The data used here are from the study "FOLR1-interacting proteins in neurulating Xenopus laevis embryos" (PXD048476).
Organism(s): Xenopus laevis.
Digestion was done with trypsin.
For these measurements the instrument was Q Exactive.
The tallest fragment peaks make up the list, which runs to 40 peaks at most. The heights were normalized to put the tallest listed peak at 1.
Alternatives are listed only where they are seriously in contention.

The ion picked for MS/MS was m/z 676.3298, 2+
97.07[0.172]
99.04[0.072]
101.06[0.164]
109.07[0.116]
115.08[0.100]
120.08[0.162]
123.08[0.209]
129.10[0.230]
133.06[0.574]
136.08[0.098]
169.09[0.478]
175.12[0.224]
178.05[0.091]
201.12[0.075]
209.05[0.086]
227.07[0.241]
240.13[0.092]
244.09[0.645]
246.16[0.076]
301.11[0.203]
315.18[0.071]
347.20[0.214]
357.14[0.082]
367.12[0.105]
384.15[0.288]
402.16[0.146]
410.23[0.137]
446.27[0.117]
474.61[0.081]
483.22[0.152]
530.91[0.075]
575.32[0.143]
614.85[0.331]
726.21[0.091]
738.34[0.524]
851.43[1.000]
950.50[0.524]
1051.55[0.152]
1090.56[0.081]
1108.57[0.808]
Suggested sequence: DQGTVIM(+31.99)EVTAR
P(correct): 90%
Mods: dioxidation on M7; Molecular formula: C54H94N16O22S; Theoretical neutral mass: 1350.6449 Da; Precursor mass error: +0.1 ppm; Cleavages seen: 10 of 11
Annotated peaks: y1 +R 175.12 | y2 +A 246.16 | y3 +T 347.20 | y4 +V 446.27 | y5 +E 575.32 | y6 +M(+31.99) 738.34 | y7 +I 851.43 | y8 +V 950.50 | y9 +T 1051.55 | y10 +G 1108.57 | b2 +DQ 244.09 | b3 +G 301.11 | b4 +T 402.16 | y10-H2O 1090.56 | b2-NH3 227.07 | b4-H2O 384.15 | b5-H2O 483.22 | internal-TV 201.12